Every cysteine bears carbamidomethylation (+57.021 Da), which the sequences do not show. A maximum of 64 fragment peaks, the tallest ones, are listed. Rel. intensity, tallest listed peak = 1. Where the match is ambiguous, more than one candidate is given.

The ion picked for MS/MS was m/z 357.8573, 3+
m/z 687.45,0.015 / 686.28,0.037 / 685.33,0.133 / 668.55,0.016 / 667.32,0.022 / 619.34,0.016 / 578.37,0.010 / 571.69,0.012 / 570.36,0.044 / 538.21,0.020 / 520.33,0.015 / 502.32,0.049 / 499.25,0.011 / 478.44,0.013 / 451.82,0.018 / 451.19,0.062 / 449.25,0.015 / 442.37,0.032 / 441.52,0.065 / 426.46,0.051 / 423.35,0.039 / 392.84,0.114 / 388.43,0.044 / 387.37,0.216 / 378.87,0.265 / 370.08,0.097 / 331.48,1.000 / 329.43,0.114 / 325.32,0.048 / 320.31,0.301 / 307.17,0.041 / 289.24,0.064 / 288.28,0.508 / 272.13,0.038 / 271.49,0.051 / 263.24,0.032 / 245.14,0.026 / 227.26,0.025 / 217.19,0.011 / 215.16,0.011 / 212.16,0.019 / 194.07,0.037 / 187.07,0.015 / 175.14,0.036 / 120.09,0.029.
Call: GIHDFDVLR
ID confidence: 0.99
Calculated mass: 1070.5509 Da
Cleavages seen: 5 of 8
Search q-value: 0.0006
Neutral mass: 1070.550 Da
Order taken from the database: G1-D4
Ions assigned:
m/z 687.45,0.015 unknown / 686.28,0.037 b6 isotope / 685.33,0.133 b6 / 668.55,0.016 unknown / 667.32,0.022 b6-H2O / 619.34,0.016 unknown / 578.37,0.010 unknown / 571.69,0.012 unknown / 570.36,0.044 b5 / 538.21,0.020 unknown / 520.33,0.015 unknown / 502.32,0.049 y4 / 499.25,0.011 unknown / 478.44,0.013 unknown / 451.82,0.018 unknown / 451.19,0.062 unknown / 449.25,0.015 unknown / 442.37,0.032 unknown / 441.52,0.065 unknown / 426.46,0.051 unknown / 423.35,0.039 b4 / 392.84,0.114 b7 2+ / 388.43,0.044 y3 isotope / 387.37,0.216 y3 / 378.87,0.265 unknown / 370.08,0.097 unknown / 331.48,1.000 unknown / 329.43,0.114 unknown / 325.32,0.048 y5 2+ / 320.31,0.301 unknown / 307.17,0.041 unknown / 289.24,0.064 unknown / 288.28,0.508 y2 / 272.13,0.038 unknown / 271.49,0.051 unknown / 263.24,0.032 unknown / 245.14,0.026 unknown / 227.26,0.025 unknown / 217.19,0.011 unknown / 215.16,0.011 unknown / 212.16,0.019 unknown / 194.07,0.037 unknown / 187.07,0.015 unknown / 175.14,0.036 y1 / 120.09,0.029 imm(F).

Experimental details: Enzyme used for proteolysis: trypsin. Note that the instrument was LTQ Orbitrap Velos. Fragments were measured at unit resolution, so match them within 0.5 m/z.